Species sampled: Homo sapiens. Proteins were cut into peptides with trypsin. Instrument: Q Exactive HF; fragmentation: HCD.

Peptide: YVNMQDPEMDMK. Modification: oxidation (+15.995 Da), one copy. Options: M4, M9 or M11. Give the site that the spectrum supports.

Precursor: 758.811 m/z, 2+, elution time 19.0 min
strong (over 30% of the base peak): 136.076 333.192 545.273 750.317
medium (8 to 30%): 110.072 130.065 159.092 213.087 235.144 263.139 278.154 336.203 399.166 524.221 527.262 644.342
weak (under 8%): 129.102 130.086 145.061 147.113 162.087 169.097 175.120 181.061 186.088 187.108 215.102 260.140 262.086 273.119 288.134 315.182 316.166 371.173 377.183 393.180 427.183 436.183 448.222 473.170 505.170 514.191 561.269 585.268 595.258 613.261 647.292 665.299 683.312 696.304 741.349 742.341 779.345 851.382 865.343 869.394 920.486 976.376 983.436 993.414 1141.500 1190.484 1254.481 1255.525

The location is M4: YVNM(ox)QDPEMDMK. Ion(s) b4 at 524.221, y6 at 750.317 and y7 at 865.343: match for M4, no match for M9. When tested against y2 at 278.154, b4 at 524.221 and y6 at 750.317, the placement at M4 holds and the placement at M11 does not.

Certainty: secure, 99%
Matched peaks: 129.102 y1-H2O, 130.086 y1-NH3, 136.076 immonium Y, 147.113 y1, 235.144 a2, 263.139 b2, 278.154 y2, 377.183 b3, 393.180 y3, 473.170 internal DPEM, 505.170 internal NM(ox)QD, 524.221 b4, 750.317 y6, 865.343 y7, 976.376 b8-NH3, 1190.484 y10-CH4SO, 1254.481 y10